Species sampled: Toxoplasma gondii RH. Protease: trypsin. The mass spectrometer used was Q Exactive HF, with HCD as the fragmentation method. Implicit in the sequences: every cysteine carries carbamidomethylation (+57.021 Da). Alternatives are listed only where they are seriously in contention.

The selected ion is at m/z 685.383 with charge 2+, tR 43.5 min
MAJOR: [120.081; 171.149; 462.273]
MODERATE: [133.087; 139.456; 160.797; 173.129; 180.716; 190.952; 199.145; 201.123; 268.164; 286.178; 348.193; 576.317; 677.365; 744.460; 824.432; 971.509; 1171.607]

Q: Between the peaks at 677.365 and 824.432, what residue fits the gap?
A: The gap equals 147.067 and corresponds to phenylalanine (F), which has a residue mass of 147.068.

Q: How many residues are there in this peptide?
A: 12 residues in total.

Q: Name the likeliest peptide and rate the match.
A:
- VVSLFFTNPFAK [secure]

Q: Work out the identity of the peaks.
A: 120.081 imm F, 171.149 a2, 199.145 b2, 201.123 y2-NH3, 268.164 b3-H2O, 286.178 b3, 348.193 y3-NH3, 462.273 y4, 576.317 y5, 677.365 y6, 824.432 y7, 971.509 y8

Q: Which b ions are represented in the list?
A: b2 and b3.

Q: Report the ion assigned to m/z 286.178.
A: You are looking at b3 at m/z 286.178, which corresponds to the first 3 residues (VVS), charge 1+.